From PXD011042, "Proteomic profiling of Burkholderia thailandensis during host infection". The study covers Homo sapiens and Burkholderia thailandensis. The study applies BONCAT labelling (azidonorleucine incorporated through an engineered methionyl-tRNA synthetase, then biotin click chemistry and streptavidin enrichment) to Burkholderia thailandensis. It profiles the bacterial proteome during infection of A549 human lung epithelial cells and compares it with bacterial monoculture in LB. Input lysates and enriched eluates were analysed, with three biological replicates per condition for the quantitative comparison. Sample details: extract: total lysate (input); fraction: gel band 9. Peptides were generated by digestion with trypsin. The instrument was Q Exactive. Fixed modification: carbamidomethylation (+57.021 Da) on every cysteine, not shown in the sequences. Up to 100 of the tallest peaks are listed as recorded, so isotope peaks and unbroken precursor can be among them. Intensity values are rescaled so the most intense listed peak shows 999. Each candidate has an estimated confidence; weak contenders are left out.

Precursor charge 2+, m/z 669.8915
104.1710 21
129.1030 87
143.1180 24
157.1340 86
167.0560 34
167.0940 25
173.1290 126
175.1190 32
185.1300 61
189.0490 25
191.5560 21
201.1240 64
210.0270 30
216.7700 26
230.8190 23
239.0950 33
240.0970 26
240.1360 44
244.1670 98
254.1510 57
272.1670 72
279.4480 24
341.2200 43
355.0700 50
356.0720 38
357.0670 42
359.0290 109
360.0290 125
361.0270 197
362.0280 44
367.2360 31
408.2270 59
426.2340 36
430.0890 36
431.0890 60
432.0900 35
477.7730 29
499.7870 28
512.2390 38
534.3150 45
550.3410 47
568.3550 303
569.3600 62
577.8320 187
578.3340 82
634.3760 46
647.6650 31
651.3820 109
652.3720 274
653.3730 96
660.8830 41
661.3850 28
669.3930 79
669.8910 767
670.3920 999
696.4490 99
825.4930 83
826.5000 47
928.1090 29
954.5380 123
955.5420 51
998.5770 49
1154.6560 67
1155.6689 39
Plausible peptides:
  ALSIEEKPAKPR (firm)
Mods: none
Formula: C59H103N17O18
Explained intensity: 65%
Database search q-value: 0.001
Neutral mass: 1337.768 Da
Residues the ladder does not order: S3-I4, P8-K10
Fragment annotation: 175.1190 y1, 272.1670 y2, 568.3550 y5, 696.4490 y6, 825.4930 y7, 954.5380 y8, 477.7730 y8^2+, 1154.6560 y10, 577.8320 y10^2+, 634.3760 y11^2+, 185.1300 b2, 534.3150 b10^2+, 254.1510 b3-18, 367.2360 b4-18, 426.2340 b8-17^2+, 157.1340 a2, 244.1670 a3, 660.8830 precursor-18^2+, 669.8910 precursor^2+, 173.1290 LS-28 internal, 201.1240 LS internal, 569.3600 y5 isotope, 578.3340 y10^2+ isotope, 661.3850 precursor-18^2+ isotope, 670.3920 precursor^2+ isotope, 826.5000 y7 isotope, 955.5420 y8 isotope, 1155.6689 y10 isotope